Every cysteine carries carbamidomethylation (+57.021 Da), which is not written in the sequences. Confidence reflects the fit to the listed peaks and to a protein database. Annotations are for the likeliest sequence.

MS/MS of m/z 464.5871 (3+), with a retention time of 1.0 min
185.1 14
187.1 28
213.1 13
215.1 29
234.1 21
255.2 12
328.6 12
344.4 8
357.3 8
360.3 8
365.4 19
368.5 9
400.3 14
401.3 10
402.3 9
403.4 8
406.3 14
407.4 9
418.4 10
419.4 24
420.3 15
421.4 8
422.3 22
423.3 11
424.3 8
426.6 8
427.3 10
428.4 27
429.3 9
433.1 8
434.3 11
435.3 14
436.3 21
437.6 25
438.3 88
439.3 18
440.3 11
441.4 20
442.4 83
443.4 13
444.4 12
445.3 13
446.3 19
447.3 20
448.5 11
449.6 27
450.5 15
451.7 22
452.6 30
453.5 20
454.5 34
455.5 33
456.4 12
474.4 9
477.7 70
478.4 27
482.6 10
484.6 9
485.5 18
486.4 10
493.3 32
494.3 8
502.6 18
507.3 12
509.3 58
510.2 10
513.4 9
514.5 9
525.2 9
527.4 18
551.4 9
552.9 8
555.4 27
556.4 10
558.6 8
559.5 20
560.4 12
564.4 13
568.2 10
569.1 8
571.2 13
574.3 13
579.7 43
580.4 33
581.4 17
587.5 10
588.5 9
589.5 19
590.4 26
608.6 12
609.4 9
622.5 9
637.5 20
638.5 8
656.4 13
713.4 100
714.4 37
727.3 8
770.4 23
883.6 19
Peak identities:
| m/z | ion |
|---|---|
| 213.1 | b2 |
| 357.3 | b7 2+ |
| 419.4 | y9 2+ |
| 438.3 | y4 |
| 439.3 | y4 isotope |
| 442.4 | b9 2+ |
| 477.7 | b10 2+ |
| 509.3 | y5 |
| 510.2 | y5 isotope |
| 555.4 | b5 |
| 556.4 | b5 isotope |
| 590.4 | y12 2+ |
| 622.5 | y6 |
| 656.4 | b6 |
| 713.4 | b7 |
| 714.4 | b7 isotope |
| 770.4 | b8 |
| 883.6 | b9 |
Shortlist:
  VITQLTGGLAGM[Dioxidation]AK: 0.90
Calculated mass: 1390.7490 Da; Error: -6.8 ppm; Bond coverage: 7 of 13; Precursor neutral mass: 1390.739 Da

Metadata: The digesting enzyme was trypsin. Note that the instrument was LTQ Orbitrap Velos. Fragments were measured at unit resolution, so match them within 0.5 m/z.